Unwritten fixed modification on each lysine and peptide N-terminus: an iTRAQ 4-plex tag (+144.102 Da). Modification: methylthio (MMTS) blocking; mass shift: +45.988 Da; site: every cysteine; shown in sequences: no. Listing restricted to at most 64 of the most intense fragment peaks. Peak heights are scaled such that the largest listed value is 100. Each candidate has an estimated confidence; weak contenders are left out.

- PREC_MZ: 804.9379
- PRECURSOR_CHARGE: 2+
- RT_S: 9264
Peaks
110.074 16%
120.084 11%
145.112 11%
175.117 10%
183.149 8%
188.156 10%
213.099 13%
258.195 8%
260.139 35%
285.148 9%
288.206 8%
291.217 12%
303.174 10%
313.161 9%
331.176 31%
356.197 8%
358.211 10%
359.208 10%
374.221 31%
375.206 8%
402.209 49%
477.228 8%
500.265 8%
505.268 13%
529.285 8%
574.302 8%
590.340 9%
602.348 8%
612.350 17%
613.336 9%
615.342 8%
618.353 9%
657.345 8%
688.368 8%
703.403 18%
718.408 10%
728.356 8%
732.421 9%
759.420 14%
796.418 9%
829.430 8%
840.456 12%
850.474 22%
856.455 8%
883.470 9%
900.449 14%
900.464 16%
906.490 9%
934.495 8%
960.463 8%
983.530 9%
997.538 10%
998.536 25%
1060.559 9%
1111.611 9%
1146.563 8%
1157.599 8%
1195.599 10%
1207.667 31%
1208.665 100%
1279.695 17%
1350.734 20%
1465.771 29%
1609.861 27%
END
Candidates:
* DAAPLFFILSNTR (99%)
Modifications: only the fixed ones; Calculated monoisotopic mass: 1607.8793 Da; Mass error: -11.2 ppm; Matched intensity: 35%; Bond coverage: 7 of 12; Protein: Four-carbon acid sugar kinase family protein (DN052_07855, A0A2W1K403); Position in protein: 41-53; Order taken from the database: P4-L5, I8-T12
Identified fragments:
| m/z | ion |
|---|---|
| 120.084 | imm(F) |
| 175.117 | y1 |
| 260.139 | b1 |
| 303.174 | a2 |
| 313.161 | b2-H2O |
| 331.176 | b2 |
| 358.211 | PLF internal |
| 374.221 | a3 |
| 402.209 | b3 |
| 612.350 | b5 |
| 703.403 | y6 |
| 759.420 | b6 |
| 796.418 | prec-NH3^2+ |
| 850.474 | y7 |
| 906.490 | b7 |
| 997.538 | y8 |
| 1207.667 | y10 |

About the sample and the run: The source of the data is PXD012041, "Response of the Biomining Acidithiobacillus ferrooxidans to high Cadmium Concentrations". The sample material stems from Acidithiobacillus ferrooxidans ATCC 53993. Experimental condition: strain: ATCC 53993; material: cells; itraq mix: control (114), adapted to 100 mM CdSO4 (115), 60 min shock in 75 mM CdSO4 (116). Digested with trypsin. Measurements were performed with TripleTOF 5600 as the instrument.